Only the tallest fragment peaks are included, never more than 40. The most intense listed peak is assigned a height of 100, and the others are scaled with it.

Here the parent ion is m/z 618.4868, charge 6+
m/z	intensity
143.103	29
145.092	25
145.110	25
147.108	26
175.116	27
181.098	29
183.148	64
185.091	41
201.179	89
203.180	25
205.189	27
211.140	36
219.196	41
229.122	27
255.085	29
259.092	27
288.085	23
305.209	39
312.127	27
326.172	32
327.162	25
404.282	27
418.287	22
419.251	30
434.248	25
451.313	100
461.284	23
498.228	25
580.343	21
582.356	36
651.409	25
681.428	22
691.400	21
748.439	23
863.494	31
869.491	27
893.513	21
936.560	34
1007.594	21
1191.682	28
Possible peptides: {"(ac)-AAAAARPLVTVQPLDGDMATDAQPTVPLPDVMK(itraq8)": "90%"}
PTMs: acetylation on the N-terminus and an iTRAQ 8-plex tag on K33
Theoretical neutral mass: 3704.9424 Da
Error: -17.6 ppm
Matched intensity: 29%
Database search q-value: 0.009
Residues the ladder does not order: A1-A2, A5-V9, T10-Q12, P13-L28, P29-D30
Ion assignments:
451.313	y1
185.091	b2
305.209	whole tag
582.356	y2
326.172	int PLD
863.494	b9
1191.682	b12
327.162	b4
681.428	y3
893.513	y5

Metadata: Derived from Arachis hypogaea. Sample conditions: run type: fraction series; material: shell; extract: high-pH reversed-phase peptide fraction; itraq channels: mixed treatment conditions. The proteins underwent trypsin digestion. These spectra were measured on TripleTOF 5600.